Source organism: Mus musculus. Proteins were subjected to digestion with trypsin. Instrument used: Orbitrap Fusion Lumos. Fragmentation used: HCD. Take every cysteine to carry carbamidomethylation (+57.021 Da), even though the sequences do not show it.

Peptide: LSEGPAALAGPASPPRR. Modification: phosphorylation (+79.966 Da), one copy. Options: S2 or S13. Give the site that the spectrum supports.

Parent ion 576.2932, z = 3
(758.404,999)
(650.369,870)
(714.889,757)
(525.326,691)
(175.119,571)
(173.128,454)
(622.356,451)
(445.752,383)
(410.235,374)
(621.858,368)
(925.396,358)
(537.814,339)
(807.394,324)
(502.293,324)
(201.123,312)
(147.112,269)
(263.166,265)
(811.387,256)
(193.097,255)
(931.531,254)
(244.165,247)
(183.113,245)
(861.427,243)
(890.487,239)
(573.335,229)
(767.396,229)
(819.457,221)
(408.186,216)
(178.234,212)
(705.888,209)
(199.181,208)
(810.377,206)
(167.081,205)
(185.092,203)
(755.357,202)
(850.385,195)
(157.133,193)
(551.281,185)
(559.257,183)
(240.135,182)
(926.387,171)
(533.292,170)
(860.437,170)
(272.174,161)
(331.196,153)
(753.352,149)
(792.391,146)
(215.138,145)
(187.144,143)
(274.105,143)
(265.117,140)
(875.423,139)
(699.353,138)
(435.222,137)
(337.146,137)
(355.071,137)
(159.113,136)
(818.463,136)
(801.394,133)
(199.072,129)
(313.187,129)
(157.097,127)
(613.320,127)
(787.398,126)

Ion evidence (b2 at 201.123, y10^2+ at 551.281 and y14^2+ at 699.353) fits S13, not S2. The residue carrying it is S13: LSEGPAALAGPAS(+79.97)PPRR.

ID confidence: almost certain, 99%
Peak identities:
- 173.128: a2
- 175.119: y1
- 183.113: b2-H2O
- 201.123: b2
- 240.135: PAA internal
- 263.166: y4^2+
- 274.105: SEG internal
- 313.187: ALAG internal
- 410.235: y8-H3PO4^2+
- 445.752: y9-H3PO4^2+
- 502.293: y10-H3PO4^2+
- 525.326: y4
- 537.814: y11-H3PO4^2+
- 551.281: y10^2+
- 573.335: y12-H3PO4^2+
- 621.858: y13-H3PO4^2+
- 622.356: y13-H3PO4^2+ 13C
- 650.369: y14-H3PO4^2+
- 699.353: y14^2+
- 714.889: y15-H3PO4^2+
- 755.357: y15-NH3^2+
- 758.404: y16-H3PO4^2+
- 807.394: y16^2+
- 819.457: y8-H3PO4
- 890.487: y9-H3PO4